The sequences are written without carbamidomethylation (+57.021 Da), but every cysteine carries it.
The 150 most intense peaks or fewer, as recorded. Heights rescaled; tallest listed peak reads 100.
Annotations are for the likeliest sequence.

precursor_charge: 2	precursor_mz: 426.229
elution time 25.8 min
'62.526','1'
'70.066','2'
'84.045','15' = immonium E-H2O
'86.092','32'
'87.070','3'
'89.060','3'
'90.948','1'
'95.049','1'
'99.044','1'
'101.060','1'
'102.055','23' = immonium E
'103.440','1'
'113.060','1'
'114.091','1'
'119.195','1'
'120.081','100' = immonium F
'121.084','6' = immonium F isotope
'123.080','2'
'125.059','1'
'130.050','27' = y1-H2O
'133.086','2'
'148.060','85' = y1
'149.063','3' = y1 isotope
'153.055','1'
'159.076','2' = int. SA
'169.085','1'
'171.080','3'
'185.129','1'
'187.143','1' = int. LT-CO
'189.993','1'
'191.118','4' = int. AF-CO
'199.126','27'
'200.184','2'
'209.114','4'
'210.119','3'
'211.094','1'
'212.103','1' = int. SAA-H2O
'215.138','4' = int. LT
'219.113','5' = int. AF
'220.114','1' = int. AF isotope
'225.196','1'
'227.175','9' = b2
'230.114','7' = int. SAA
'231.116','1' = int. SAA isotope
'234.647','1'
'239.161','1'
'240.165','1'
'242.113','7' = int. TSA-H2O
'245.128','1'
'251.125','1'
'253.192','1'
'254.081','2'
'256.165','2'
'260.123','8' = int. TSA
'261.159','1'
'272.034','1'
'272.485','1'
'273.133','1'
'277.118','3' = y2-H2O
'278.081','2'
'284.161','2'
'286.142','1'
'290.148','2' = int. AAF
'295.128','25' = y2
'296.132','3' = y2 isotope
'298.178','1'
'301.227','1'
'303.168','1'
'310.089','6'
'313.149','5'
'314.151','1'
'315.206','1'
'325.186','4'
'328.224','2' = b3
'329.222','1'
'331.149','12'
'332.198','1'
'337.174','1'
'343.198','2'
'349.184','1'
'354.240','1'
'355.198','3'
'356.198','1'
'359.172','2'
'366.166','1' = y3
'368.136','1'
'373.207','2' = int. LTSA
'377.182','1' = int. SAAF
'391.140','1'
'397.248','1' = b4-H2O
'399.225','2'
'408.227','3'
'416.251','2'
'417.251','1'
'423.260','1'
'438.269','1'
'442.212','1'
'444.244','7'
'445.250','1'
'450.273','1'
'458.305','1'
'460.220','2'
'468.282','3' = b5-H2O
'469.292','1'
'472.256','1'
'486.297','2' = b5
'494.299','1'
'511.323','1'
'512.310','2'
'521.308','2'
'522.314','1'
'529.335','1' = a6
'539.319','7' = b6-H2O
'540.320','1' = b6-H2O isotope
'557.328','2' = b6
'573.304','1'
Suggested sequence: LLTSAAFE
Estimated confidence: highly likely
Other candidates: none
Modifications: none
Elemental formula: C39H62N8O13
Explained intensity: 65%
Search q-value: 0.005
Source protein: Mucin-2 (Muc2, Q80Z19)
Position in protein: 226-233
Specificity: one end was not made by the enzyme
Residues the ladder does not order: S4-A5

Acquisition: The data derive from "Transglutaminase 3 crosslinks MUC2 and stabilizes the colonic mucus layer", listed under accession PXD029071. The sample is from Mus musculus. Experimental condition: strain: C57BL/6N; material: colonic mucus, MUC2 gel band; genotype: wild type. Enzymatic digestion was performed using trypsin. Which instrument? Q Exactive HF.